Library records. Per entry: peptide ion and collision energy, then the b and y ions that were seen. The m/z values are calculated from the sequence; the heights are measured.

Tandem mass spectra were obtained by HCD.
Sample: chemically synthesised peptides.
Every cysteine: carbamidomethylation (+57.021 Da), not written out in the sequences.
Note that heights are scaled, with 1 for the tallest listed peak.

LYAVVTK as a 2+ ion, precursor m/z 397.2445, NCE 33
-----
147.113, 0.407 y1
248.160, 0.032 y2
348.192, 1.000 b3
447.260, 0.278 b4
680.398, 0.833 y6
-----

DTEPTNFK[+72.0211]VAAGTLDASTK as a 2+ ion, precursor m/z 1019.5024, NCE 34
-----
147.113, 0.177 y1
217.082, 0.080 b2
248.160, 0.092 y2
335.193, 0.158 y3
406.230, 0.260 y4
432.227, 0.155 y9++
521.257, 0.229 y5
634.341, 0.082 y6
735.388, 0.158 y7
792.410, 0.485 y8
805.336, 0.110 b7
846.944, 0.143 y16++
863.447, 0.577 y9
934.484, 1.000 y10
1033.552, 0.704 y11
1233.668, 0.449 y12
1380.737, 0.308 y13
1494.780, 0.092 y14
1692.880, 0.098 y16
-----

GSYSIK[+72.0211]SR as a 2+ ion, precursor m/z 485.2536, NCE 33
-----
145.061, 0.057 b2
175.119, 0.084 y1
262.151, 0.133 y2
288.179, 0.027 y4++
308.124, 0.018 b3
331.695, 0.010 y5++
395.156, 0.026 b4
413.227, 0.015 y6++
462.267, 0.448 y3
575.351, 0.396 y4
662.383, 1.000 y5
708.356, 0.002 b6
825.446, 0.210 y6
912.479, 0.001 y7
-----

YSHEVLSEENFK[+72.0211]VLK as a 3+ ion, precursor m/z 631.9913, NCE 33
-----
147.113, 0.718 y1
251.103, 0.048 b2
260.197, 0.516 y2
353.729, 0.071 y5++
359.265, 0.407 y3
388.162, 0.184 b3
408.698, 0.034 b7++
410.750, 0.034 y6++
517.204, 0.679 b4
559.381, 0.593 y4
616.273, 1.000 b5
706.450, 0.590 y5
729.357, 0.507 b6
816.389, 0.263 b7
820.493, 0.738 y6
945.431, 0.188 b8
949.535, 0.409 y7
1074.474, 0.151 b9
1078.578, 0.149 y8
1165.610, 0.129 y9
1188.517, 0.101 b10
1335.585, 0.151 b11
-----

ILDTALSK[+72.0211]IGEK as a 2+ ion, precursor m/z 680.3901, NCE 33
-----
147.113, 0.117 y1
227.175, 0.303 b2
276.155, 0.022 y2
333.177, 0.263 y3
342.202, 0.153 b3
443.250, 0.037 b4
446.261, 0.266 y4
514.287, 0.097 b5
646.377, 0.185 y5
733.409, 0.512 y6
846.493, 0.526 y7
914.519, 0.019 b8
917.530, 0.255 y8
1018.578, 0.303 y9
1133.605, 1.000 y10
1246.689, 0.189 y11
-----

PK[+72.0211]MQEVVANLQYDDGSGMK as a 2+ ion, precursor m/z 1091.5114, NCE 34
-----
147.113, 0.455 y1
298.176, 1.000 b2
429.217, 0.505 b3
479.228, 0.527 y5
557.275, 0.227 b4
594.255, 0.251 y6
686.318, 0.180 b5
709.282, 0.253 y7
872.345, 0.305 y8
-----

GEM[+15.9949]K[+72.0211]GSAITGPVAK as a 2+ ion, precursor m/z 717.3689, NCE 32
-----
147.113, 0.205 y1
187.071, 0.172 b2
218.150, 0.270 y2
334.107, 0.424 b3
414.271, 0.276 y4
471.293, 0.489 y5
482.226, 0.038 b9++
534.223, 0.091 b4
550.819, 0.010 y11++
559.263, 0.019 b11++
572.340, 0.579 y6
591.244, 0.007 b5
624.337, 0.209 y12++
644.316, 0.083 b13++
678.276, 0.021 b6
685.424, 0.130 y7
749.313, 0.030 b7
756.461, 0.370 y8
843.493, 0.298 y9
862.398, 0.130 b8
900.515, 1.000 y10
963.445, 0.012 b9
1100.631, 0.378 y11
1247.666, 0.039 y12
-----

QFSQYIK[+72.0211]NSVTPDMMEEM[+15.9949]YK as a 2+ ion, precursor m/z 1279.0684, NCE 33
-----
147.113, 0.302 y1
276.134, 0.428 b2
310.176, 0.387 y2
363.166, 0.696 b3
457.212, 0.271 y3
491.225, 0.338 b4
654.288, 0.399 b5
715.297, 0.176 y5
767.372, 0.168 b6
846.337, 0.177 y6
977.378, 0.359 y7
1189.457, 1.000 y9
1290.505, 0.442 y10
1389.573, 0.182 y11
1476.605, 0.219 y12
-----

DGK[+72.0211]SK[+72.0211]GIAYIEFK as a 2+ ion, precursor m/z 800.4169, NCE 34
-----
147.113, 0.238 y1
173.056, 0.041 b2
294.181, 0.527 y2
373.172, 1.000 b3
423.224, 0.326 y3
460.204, 0.099 b4
536.308, 0.348 y4
660.320, 0.036 b5
699.371, 0.227 y5
717.341, 0.059 b6
770.408, 0.339 y6
883.492, 0.097 y7
940.514, 0.644 y8
1140.630, 0.224 y9
1227.662, 0.406 y10
-----

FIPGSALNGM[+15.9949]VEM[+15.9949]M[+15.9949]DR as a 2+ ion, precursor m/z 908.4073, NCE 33
-----
175.119, 0.672 y1
261.160, 0.126 b2
290.146, 0.099 y2
437.181, 0.082 y3
584.217, 0.228 y4
713.259, 0.253 y5
778.331, 1.000 y14++
812.328, 0.215 y6
1016.385, 0.410 y8
1130.427, 0.379 y9
1243.512, 0.151 y10
1555.655, 0.138 y14
-----

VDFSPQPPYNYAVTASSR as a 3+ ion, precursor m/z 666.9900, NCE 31
-----
175.119, 0.287 y1
215.103, 0.592 b2
349.183, 0.255 y3
362.171, 0.182 b3
420.220, 0.297 y4
449.203, 0.236 b4
484.743, 0.011 y9++
521.268, 0.555 y5
546.256, 0.094 b5
614.801, 0.115 y11++
620.336, 0.782 y6
663.328, 1.000 y12++
674.314, 0.223 b6
691.373, 0.600 y7
771.367, 0.016 b7
819.400, 0.064 y15++
854.437, 0.482 y8
892.934, 0.036 y16++
950.447, 0.027 y17++
968.480, 0.202 y9
1031.483, 0.045 b9
1131.543, 0.054 y10
1145.526, 0.043 b10
1228.596, 0.097 y11
1308.589, 0.017 b11
1325.648, 0.149 y12
-----

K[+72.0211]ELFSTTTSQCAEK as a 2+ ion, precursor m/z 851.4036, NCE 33
-----
147.113, 0.220 y1
276.155, 0.052 y2
330.166, 1.000 b2
347.193, 0.107 y3
443.250, 0.696 b3
590.318, 0.050 b4
1067.526, 0.159 b9
1195.584, 0.055 b10
-----

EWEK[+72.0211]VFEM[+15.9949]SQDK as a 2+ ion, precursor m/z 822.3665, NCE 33
-----
147.113, 0.101 y1
262.140, 0.106 y2
316.129, 0.210 b2
390.198, 0.057 y3
445.172, 0.068 b3
477.230, 0.286 y4
624.266, 0.245 y5
645.288, 0.089 b4
744.356, 0.050 b5
753.308, 0.286 y6
891.425, 0.037 b6
900.377, 1.000 y7
999.445, 0.635 y8
1199.561, 0.218 y9
1328.604, 0.172 y10
-----

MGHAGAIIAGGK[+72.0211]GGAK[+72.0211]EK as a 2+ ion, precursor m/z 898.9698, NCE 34
-----
147.113, 0.108 y1
276.155, 0.083 y2
326.128, 1.000 b3
397.165, 0.351 b4
454.187, 0.270 b5
476.271, 0.350 y3
525.224, 0.901 b6
547.309, 0.123 y4
604.330, 0.247 y5
638.308, 0.638 b7
661.352, 0.560 y6
751.392, 0.279 b8
804.939, 0.166 y16++
822.429, 0.203 b9
861.468, 0.145 y7
918.489, 0.249 y8
975.511, 0.793 y9
1046.548, 0.872 y10
1136.588, 0.061 b12
1159.632, 0.707 y11
1272.716, 0.390 y12
1321.668, 0.075 b15
1343.753, 0.153 y13
1400.774, 0.568 y14
1471.812, 0.317 y15
-----